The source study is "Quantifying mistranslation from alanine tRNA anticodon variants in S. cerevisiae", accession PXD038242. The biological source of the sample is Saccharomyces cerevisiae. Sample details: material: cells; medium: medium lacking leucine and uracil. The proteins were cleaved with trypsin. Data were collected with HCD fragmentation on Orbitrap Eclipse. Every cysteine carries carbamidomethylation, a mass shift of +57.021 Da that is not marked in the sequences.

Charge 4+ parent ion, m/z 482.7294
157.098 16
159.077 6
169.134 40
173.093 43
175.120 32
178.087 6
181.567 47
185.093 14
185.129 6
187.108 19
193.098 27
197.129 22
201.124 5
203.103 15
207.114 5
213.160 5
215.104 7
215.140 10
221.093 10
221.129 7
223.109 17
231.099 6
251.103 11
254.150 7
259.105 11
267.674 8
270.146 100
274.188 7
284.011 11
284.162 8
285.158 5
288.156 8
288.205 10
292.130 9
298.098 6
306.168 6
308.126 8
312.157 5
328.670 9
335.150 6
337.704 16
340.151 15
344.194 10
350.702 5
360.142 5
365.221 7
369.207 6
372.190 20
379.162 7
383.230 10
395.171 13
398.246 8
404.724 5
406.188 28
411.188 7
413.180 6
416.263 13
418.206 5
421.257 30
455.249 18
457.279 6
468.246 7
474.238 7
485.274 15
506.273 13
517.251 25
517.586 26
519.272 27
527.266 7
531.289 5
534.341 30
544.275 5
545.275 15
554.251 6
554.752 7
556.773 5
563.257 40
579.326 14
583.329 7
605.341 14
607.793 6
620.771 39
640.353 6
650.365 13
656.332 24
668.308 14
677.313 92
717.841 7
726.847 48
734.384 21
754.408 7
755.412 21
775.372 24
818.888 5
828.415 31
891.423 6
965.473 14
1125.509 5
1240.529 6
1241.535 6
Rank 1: AGYSPVLDCHTAHIACR
Reliability: near certain, 99%
Modifications: only the fixed ones
Formula: C81H126N26O25S2
Monoisotopic mass: 1926.8829 Da
Precursor mass error: +2.9 ppm
Matched intensity: 37%
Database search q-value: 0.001
Protein's organism: Saccharomyces cerevisiae
Measured neutral mass: 1926.888 Da
Cleavage: one end was not made by the enzyme
Order not fixed by the main ion series: A1-Y3, T11-A12
Fragment annotation: 175.12 [y_1], 335.15 [y_2], 406.19 [y_3], 519.27 [y_4], 656.33 [y_5], 328.67 [y_5++], 828.42 [y_7], 965.47 [y_8], 1125.51 [y_9], 563.26 [y_9++], 1240.53 [y_10], 620.77 [y_10++], 677.31 [y_11++], 726.85 [y_12++], 775.37 [y_13++], 517.25 [y_13+++], 818.89 [y_14++], 292.13 [b_3], 379.16 [b_4], 474.24 [y_8-H2O++], 554.25 [y_9-H2O++], 668.31 [y_11-H2O++], 717.84 [y_12-H2O++], 891.42 [y_15-H2O++], 284.16 [internal SPV], 308.13 [internal GYS], 517.59 [y_13+++ M+1], 554.75 [y_9-H2O++ M+1], 1241.54 [y_10 M+1]